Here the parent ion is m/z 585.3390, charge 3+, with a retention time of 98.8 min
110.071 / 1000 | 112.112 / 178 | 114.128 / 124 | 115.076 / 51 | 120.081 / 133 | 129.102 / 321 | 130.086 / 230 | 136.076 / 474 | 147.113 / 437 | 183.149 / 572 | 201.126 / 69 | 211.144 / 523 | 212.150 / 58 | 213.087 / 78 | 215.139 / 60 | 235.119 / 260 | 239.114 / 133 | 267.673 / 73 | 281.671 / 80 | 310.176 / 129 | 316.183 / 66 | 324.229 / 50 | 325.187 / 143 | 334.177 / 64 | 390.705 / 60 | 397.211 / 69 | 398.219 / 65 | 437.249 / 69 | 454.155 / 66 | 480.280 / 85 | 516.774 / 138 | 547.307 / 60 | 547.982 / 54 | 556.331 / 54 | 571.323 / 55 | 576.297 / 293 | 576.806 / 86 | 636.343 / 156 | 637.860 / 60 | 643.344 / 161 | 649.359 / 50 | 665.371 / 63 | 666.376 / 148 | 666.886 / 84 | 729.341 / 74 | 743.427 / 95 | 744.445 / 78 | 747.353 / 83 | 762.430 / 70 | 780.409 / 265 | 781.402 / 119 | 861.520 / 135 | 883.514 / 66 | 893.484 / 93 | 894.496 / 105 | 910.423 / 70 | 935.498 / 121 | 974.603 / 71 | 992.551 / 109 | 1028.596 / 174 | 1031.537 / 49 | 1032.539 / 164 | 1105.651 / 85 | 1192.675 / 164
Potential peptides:
1. [Delta:H(2)C(2)]-LALTHSLVLHYGLYK, probability 85%
2. something else, probability 15%
Theoretical neutral mass: 1752.9927 Da | Cleavages seen: 13 of 14 | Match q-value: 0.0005 | From protein: Histone deacetylase 3 (Hdac3, O88895) | Taxon: Mus musculus | Stretches of unproven order: L1-A2
Assigned peaks: 147.113 -> y1 +K, 310.176 -> y2 +Y, 480.280 -> y4 +GL, 643.344 -> y5 +Y, 780.409 -> y6 +H, 390.705 -> y6(2+), 893.484 -> y7 +L, 992.551 -> y8 +V, 1105.651 -> y9 +L, 1192.675 -> y10 +S, 665.371 -> y11(2+) +H, 211.144 -> b2 +[Delta:H(2)C(2)]-LA, 324.229 -> b3 +L, 281.671 -> b5(2+) +TH, 649.359 -> b6 +S, 325.187 -> b6(2+), 861.520 -> b8 +LV, 974.603 -> b9 +L, 556.331 -> b10(2+) +H, 637.860 -> b11(2+) +Y, 666.376 -> b12(2+) +G, 129.102 -> y1-H2O, 130.086 -> y1-NH3, 316.183 -> b6-H2O(2+), 744.445 -> b7-H2O, 112.112 -> a1, 183.149 -> a2, 215.139 -> int LT, 239.114 -> int TH, 334.177 -> int YGL, 437.249 -> int HSLV, 110.071 -> imm(H), 136.076 -> imm(Y)

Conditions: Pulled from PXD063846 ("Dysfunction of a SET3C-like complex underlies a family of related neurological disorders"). The sample material stems from Mus musculus. Sample details: strain: Flp-In T-REx 293; material: cells; genotype: TBLR1 knockout; treatment: bait: wild-type TBLR1-mCherry. Enzyme: trypsin. Precursors were fragmented using HCD.